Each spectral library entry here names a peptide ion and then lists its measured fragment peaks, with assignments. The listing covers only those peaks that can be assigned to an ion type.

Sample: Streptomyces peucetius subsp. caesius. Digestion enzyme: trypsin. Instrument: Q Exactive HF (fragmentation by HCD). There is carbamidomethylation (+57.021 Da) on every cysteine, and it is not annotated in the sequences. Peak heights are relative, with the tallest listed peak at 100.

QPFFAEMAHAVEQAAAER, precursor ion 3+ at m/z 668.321
  173.092 / 9 int. AE-CO
  175.119 / 54 y1
  191.118 / 8 int. FA-CO
  200.103 / 10 int. QA
  201.087 / 11 int. AE
  208.109 / 35 b2-H2O
  209.090 / 16 b2-NH3
  219.113 / 10 int. FA
  267.150 / 62 int. FF-CO
  280.139 / 10 int. AHA
  295.143 / 14 int. FF
  308.170 / 8 int. HAV
  356.160 / 11 b3-NH3
  375.197 / 13 y3
  446.235 / 23 y4
  503.230 / 11 b4-NH3
  517.273 / 33 y5
  521.234 / 40 b9-H2O++
  541.278 / 36 y10++
  556.753 / 16 b10-H2O++
  576.792 / 10 y11++
  628.308 / 10 y6-NH3
  645.332 / 34 y6
  702.322 / 13 b6-H2O
  742.358 / 22 y14++
  756.358 / 11 y7-H2O
  774.374 / 74 y7
  815.884 / 8 y15++
  833.365 / 17 b7-H2O
  834.345 / 12 b7-NH3
  873.440 / 94 y8
  904.404 / 66 b8-H2O
  944.480 / 100 y9
  1081.533 / 35 y10
Estimated confidence: near certain

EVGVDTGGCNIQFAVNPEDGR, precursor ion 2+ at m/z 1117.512
  157.097 / 5 int. VG
  175.119 / 12 y1
  201.124 / 10 a2
  211.108 / 12 b2-H2O
  229.119 / 6 b2
  232.141 / 63 y2
  268.130 / 8 b3-H2O
  272.125 / 9 int. GVD
  275.080 / 6 int. CN
  286.140 / 8 b3
  347.168 / 15 y3
  367.197 / 6 b4-H2O
  482.226 / 5 b5-H2O
  556.242 / 5 y5-NH3
  573.263 / 100 y5
  583.271 / 8 b6-H2O
  640.297 / 4 b7-H2O
  670.278 / 13 y6-NH3
  687.306 / 84 y6
  697.317 / 4 b8-H2O
  786.376 / 24 y7
  857.411 / 44 y8
  1004.479 / 45 y9
  1084.477 / 10 b11-H2O
  1085.463 / 4 b11-NH3
  1114.532 / 6 y10-H2O
  1115.508 / 15 y10-NH3
  1132.540 / 41 y10
  1245.615 / 13 y11
  1359.665 / 15 y12
  1519.707 / 7 y13
  1576.723 / 12 y14
  1633.736 / 17 y15
  1734.794 / 12 y16
  1849.828 / 13 y17
Estimated confidence: near certain

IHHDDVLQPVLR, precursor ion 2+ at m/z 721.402
  110.072 / 98 imm(H)
  112.087 / 6 imm(R-NH3)
  158.092 / 9 y1-NH3
  175.119 / 40 y1
  185.165 / 7 int. VL-CO
  213.160 / 5 int. VL
  223.155 / 20 a2
  251.150 / 93 b2
  253.093 / 32 int. HD
  275.124 / 17 int. HH
  368.120 / 12 int. HDD
  370.199 / 21 b3-H2O
  388.211 / 15 b3
  467.190 / 15 int. HDDV
  467.298 / 7 y4-NH3
  484.325 / 35 y4
  596.328 / 100 y10++
  612.382 / 10 y5
  664.856 / 28 y11++
  717.330 / 6 b6
  725.464 / 22 y6
  824.537 / 28 y7
  939.565 / 43 y8
  958.470 / 8 b8
  1054.591 / 84 y9
  1191.649 / 96 y10
Estimated confidence: near certain